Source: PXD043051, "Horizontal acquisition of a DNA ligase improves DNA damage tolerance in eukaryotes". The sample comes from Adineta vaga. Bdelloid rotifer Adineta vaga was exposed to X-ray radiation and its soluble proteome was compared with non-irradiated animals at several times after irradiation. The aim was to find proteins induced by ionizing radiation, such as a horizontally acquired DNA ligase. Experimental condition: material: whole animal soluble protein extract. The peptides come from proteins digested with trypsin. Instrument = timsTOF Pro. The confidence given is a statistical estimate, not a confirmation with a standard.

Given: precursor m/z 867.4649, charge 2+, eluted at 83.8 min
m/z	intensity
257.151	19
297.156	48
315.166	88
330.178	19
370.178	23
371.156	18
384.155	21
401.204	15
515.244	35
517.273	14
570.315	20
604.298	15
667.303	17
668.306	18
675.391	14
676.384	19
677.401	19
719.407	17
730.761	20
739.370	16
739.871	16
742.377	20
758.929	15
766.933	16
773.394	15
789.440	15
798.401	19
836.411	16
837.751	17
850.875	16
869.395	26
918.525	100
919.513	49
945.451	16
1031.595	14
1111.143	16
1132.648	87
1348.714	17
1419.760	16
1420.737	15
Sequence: NSIAESTIEITIDSLK (confidence 99%)
Modified residues: none; Elemental formula: C74H128N18O29; Theoretical neutral mass: 1732.9095 Da; Precursor error: +3.3 ppm; Cleavages seen: 9 of 15; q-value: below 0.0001; Protein match: Ca3427-like PBP 2 domain-containing protein (EDS130_LOCUS36245, A0A815L4H9); Location: 260-275; Observed mass: 1732.915 Da; Order taken from the database: N1-S2, T11-K16
Identified fragments:
  297.16 b3-18
  315.17 b3
  401.20 SIAE internal
  515.24 b5
  676.38 y6
  766.93 y14^2
  798.40 b8-18
  918.53 y8
  945.45 b9
  1031.60 y9
  1132.65 y10
  1348.71 y12
  1419.76 y13